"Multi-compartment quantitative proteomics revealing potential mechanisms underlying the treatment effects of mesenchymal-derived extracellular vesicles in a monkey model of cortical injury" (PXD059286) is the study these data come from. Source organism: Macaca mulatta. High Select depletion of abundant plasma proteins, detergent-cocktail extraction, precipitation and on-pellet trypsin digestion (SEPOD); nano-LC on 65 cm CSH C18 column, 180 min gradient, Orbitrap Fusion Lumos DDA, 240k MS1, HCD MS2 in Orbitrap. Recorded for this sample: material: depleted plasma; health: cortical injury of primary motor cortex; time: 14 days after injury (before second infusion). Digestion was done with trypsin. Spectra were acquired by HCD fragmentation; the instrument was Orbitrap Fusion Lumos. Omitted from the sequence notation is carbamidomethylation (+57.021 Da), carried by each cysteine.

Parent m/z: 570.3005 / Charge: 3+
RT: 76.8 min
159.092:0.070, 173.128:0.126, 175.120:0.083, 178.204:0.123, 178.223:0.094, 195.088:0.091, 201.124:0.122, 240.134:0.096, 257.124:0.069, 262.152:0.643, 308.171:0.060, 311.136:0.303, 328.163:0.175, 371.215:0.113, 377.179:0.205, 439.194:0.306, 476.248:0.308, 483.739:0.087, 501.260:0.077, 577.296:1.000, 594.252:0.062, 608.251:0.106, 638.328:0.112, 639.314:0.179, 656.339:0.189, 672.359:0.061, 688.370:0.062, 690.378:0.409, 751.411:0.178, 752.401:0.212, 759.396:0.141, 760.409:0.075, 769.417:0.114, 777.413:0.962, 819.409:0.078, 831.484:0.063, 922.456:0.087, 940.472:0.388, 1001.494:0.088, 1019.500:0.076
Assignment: QKNGIDIYSLTVDSR (confidence 99%)
Modifications: none | Chemical formula: C73H121N21O26 | Calculated mass: 1707.8792 Da | Mass error: +0.3 ppm | Intensity explained: 71% | Backbone bonds with an ion: 9 of 14 | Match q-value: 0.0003 | Measured neutral mass: 1707.880 Da | Termini: one end was not made by the enzyme | Order not fixed by the main ion series: Q1-D6
Annotation:
m/z 175.120: y1
m/z 262.152: y2
m/z 377.179: y3
m/z 476.248: y4
m/z 577.296: y5
m/z 690.378: y6
m/z 777.413: y7
m/z 940.472: y8
m/z 656.339: b6
m/z 769.417: b7
m/z 759.396: y7-H2O
m/z 240.134: b2-NH3
m/z 638.328: b6-H2O
m/z 639.314: b6-NH3
m/z 751.411: b7-H2O
m/z 752.401: b7-NH3
m/z 501.260: b9-H2O²⁺
m/z 173.128: internal SL-CO
m/z 201.124: internal SL